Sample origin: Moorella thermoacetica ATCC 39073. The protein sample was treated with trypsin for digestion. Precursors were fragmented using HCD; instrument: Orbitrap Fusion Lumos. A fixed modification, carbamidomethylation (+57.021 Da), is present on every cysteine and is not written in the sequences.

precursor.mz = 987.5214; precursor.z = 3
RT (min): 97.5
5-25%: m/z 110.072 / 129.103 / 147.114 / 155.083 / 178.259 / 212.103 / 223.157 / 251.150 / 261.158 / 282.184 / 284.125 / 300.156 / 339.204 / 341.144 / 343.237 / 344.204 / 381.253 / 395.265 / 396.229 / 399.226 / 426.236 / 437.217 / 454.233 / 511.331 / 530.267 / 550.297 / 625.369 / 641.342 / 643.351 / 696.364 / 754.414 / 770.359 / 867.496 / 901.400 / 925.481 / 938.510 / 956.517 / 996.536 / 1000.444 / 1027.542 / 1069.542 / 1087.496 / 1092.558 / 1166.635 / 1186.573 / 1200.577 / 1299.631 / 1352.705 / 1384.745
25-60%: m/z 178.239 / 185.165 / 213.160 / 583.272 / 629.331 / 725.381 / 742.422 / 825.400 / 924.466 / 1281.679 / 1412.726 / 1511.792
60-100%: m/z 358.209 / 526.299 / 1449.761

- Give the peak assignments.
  {"imm. H": 110.072, "y(1)-H2O+": 129.103, "y(1)+": 147.114, "int PG": 155.083, "a(2)+": 185.165, "int PN": 212.103, "b(2)+": 213.160, "y(2)+": 261.158, "int PGE": 284.125, "int EGL": 300.156, "int PGEG": 341.144, "y(3)+": 358.209, "b(4)-H2O+": 395.265, "int PGEGL": 454.233, "y(5)+": 526.299, "int PGEGLE": 583.272, "y(6)+": 625.369, "b(12)++": 641.342, "y(14)++": 725.381, "y(7)+": 754.414, "y(8)+": 867.496, "b(9)-H2O+": 938.510, "b(9)+": 956.517, "y(9)+": 996.536, "y(11)+": 1166.635, "b(12)+": 1281.679, "y(13)+": 1352.705, "b(13)+": 1412.726, "y(14)+": 1449.761, "b(14)+": 1511.792}

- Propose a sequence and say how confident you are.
  LVLSVGYSHPVEMVPGEGLEIEVPAPNK, probability 99%

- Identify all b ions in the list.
  b2, b9, b12, b13 and b14.

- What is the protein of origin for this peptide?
  Large ribosomal subunit protein uL6 (rplF, Q2RFR2), residues 103 to 130.

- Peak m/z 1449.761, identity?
  m/z 1449.761 is due to y(14)+, that is, the last 14 residues (PGEGLEIEVPAPNK), charge 1+.